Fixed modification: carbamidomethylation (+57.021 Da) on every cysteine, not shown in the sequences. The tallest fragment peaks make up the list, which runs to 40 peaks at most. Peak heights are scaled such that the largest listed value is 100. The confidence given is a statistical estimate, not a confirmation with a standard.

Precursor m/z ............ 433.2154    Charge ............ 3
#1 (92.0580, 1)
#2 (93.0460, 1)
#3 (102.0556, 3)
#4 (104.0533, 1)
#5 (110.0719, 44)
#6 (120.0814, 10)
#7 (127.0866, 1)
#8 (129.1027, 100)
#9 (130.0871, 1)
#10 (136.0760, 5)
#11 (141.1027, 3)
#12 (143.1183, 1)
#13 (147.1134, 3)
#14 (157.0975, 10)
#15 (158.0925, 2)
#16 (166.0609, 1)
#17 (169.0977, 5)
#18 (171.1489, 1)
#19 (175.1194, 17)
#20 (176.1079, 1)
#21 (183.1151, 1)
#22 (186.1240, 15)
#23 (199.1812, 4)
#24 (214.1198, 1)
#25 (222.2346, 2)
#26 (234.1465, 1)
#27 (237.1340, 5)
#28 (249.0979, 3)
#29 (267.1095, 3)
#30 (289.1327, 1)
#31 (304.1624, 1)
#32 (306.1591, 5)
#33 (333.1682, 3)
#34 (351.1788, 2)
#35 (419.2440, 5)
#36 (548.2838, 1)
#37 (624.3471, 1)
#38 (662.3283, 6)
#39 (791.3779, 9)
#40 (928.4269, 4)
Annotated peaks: y1 (175.1194) | y2 (306.1591) | y3 (419.2440) | y4 (548.2838) | y5 (662.3283) | y6 (791.3779) | y7 (928.4269) | b2 (157.0975) | y1-NH3 (158.0925) | y2-NH3 (289.1327) | a2 (129.1027) | internal VN-CO (186.1240) | internal VN (214.1198) | internal VH (237.1340) | internal HE-H2O (249.0979) | internal HE (267.1095) | internal NVH (351.1788) | immonium E (102.0556) | immonium M (104.0533) | immonium H (110.0719)
Proposed peptide: GVNVHENEIMR
Certainty: 99%
Modified residues: none; Formula: C53H88N18O18S; Monoisotopic mass: 1296.6245 Da; Matched intensity: 82%; Backbone bonds with an ion: 8 of 10; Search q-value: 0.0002; Source protein: Coronin (SMACR_02227, A0A8S8ZN49); Protein's organism: Sordaria macrospora; Observed mass: 1296.624 Da; Order not fixed by the main ion series: G1-V2, N3-V4

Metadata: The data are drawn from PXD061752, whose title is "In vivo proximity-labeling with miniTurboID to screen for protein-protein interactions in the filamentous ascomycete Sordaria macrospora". This sample is of Sordaria macrospora origin. Experimental condition: material: mycelium, biotin affinity-enriched proteins; medium: Biomalt maize medium. The enzyme used for digestion was trypsin. Data were collected on Q Exactive HF. Peaks come from MaxQuant's processed lists, in which most multiply charged fragments are given as 1+.